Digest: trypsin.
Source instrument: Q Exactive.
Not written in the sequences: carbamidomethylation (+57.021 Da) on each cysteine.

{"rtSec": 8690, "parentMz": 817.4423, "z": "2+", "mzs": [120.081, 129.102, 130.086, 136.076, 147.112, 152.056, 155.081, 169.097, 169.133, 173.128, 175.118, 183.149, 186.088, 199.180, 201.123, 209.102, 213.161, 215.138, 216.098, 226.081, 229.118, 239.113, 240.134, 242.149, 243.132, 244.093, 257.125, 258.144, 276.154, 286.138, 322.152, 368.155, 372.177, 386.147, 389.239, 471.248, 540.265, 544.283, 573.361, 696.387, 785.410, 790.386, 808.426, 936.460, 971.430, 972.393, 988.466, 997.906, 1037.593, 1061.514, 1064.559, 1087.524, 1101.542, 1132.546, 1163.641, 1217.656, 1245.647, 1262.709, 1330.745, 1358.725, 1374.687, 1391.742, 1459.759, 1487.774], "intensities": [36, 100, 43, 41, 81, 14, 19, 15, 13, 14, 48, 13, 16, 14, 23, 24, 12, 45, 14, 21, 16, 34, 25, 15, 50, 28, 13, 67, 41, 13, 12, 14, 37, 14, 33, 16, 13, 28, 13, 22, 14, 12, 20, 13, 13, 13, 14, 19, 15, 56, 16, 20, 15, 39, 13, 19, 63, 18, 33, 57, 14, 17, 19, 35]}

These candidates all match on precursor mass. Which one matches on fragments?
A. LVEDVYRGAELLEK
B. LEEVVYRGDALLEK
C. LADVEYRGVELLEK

Choice B (LEEVVYRGDALLEK).

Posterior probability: 99%
Peak labels:
mz,ion
129.102,y1-H2O
130.086,y1-NH3
136.076,Imm-Y
147.112,y1
201.123,int(EV-CO)
215.138,a2
229.118,int(EV)
243.132,b2
244.093,int(GDA)
258.144,y2-H2O
276.154,y2
372.177,b3
389.239,y3
471.248,b4
573.361,y5
696.387,y12^2
808.426,precursor-H2O^2
1061.514,b9
1064.559,y9
1132.546,b10
1163.641,y10
1217.656,a11
1245.647,b11
1262.709,y11
1358.725,b12
1391.742,y12
1487.774,b13